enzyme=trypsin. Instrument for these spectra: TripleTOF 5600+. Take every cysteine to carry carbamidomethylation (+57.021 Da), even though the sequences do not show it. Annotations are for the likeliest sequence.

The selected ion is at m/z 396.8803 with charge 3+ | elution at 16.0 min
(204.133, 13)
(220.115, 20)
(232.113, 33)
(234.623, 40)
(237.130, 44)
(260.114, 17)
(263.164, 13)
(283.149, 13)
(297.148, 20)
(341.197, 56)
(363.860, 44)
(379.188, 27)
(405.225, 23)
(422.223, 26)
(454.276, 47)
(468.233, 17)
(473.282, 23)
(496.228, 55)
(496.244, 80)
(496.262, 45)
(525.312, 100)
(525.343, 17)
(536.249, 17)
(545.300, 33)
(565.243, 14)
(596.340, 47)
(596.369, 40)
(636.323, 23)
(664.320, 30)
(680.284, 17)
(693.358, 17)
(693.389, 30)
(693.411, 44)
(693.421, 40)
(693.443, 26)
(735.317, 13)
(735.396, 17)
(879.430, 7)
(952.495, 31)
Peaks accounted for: y2 204.133, y3 341.197, y4 454.276, y5 525.312, y5++ 263.164, y6 596.340, y7 693.411, y9 952.495, y10+++ 363.860, b2 237.130, b4 496.228, b5++ 297.148, b6 664.320, y9-NH3++ 468.233, a6 636.323
Proposed peptide: VHCVPAALHGK
P(correct): 99%
Next best: none in contention
Modifications: only the fixed ones
Elemental formula: C52H85N17O13S
Calculated mass: 1187.6233 Da
Precursor mass error: -3.6 ppm
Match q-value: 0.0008
Neutral mass: 1187.619 Da
Order taken from the database: C3-V4, G10-K11